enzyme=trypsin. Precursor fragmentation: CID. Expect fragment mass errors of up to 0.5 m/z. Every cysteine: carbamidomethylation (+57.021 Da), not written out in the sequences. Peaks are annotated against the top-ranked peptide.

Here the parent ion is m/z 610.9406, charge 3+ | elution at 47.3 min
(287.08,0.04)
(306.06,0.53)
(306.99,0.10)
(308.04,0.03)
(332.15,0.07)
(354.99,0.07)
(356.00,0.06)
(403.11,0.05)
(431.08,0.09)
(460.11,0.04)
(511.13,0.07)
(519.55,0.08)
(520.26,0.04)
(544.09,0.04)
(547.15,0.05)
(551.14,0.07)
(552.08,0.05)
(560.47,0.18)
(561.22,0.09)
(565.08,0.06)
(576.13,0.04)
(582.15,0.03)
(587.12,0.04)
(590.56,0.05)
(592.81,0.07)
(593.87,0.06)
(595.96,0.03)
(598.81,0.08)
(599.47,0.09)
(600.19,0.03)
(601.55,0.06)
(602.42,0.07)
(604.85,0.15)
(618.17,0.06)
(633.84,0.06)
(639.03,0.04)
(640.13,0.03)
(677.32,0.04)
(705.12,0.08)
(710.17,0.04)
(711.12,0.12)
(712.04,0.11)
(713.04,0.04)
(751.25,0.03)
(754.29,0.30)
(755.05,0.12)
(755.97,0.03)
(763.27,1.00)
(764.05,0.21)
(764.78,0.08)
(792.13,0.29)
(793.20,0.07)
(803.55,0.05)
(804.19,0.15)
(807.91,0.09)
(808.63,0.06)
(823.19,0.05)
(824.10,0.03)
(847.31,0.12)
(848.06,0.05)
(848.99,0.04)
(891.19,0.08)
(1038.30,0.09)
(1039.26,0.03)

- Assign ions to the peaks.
  y2 at 306.06, y3-H2O at 403.11, y4-H2O at 460.11, y9++ at 511.13, b10++ or y10++ at 560.47, y5 at 565.08, parent-H2O+++ at 604.85, y11++ at 618.17, b11++ at 633.84, b12++ at 677.32, b6 at 711.12, b14-H2O++ at 754.29, b14++ at 763.27, b7-H2O at 792.13, b7-H2O isotope at 793.20, y14++ at 804.19, y15++ at 847.31

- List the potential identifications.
  HSLEEDVATHFSGDMR [99%]

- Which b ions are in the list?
  b6, b11, b12 and b14.

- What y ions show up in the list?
  y2, y5, y9, y11, y14 and y15.

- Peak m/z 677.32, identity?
  m/z 677.32 is identified as b12++, representing the first 12 residues (HSLEEDVATHFS), charge 2+.

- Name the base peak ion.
  The peak at m/z 763.27 belongs to b14++, i.e. the first 14 residues (HSLEEDVATHFSGD), charge 2+.